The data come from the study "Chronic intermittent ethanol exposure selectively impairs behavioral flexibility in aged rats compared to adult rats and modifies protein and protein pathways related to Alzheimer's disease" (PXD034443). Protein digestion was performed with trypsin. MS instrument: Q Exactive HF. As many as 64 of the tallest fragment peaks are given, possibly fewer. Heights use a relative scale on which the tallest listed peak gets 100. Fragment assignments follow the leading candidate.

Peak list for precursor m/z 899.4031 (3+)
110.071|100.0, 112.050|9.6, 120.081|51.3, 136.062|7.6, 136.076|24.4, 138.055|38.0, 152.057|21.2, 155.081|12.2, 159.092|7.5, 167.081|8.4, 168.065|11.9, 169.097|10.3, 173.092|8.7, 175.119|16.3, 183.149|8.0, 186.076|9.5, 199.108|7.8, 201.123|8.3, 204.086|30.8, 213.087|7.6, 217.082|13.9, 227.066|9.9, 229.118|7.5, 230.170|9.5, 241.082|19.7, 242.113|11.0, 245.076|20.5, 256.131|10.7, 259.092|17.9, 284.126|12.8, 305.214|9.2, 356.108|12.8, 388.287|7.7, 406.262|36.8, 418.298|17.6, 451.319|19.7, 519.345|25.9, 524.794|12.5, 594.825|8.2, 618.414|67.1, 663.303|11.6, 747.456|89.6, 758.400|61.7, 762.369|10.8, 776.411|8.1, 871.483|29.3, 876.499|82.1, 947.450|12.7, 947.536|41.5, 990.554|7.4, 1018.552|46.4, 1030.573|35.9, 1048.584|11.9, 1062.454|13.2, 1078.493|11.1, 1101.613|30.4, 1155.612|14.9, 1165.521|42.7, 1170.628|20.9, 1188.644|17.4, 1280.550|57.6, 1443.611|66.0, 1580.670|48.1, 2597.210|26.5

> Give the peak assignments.
ion	m/z
y1+ +R	175.119
y5+	663.303
y6+ +V	762.369
y8+ +NA	947.450
y9+ +M	1078.493
y10+ +S	1165.521
y11+ +D	1280.550
y12+ +Y	1443.611
y13+ +H	1580.670
b1+ +[+304.2071]-T	406.262
b5-H3PO4+	758.400
b6-H3PO4+	871.483
b7-H3PO4+	1018.552
b8-H3PO4+	1155.612
int. DL-CO	201.123
int. DL	229.118
immonium H	110.071
immonium F	120.081
immonium Y	136.076
immonium W	159.092
whole tag	305.214

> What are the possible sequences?
1) [+304.2071]-TPS[+79.9663]ADLFHYDSMNAVNWGMR: 98%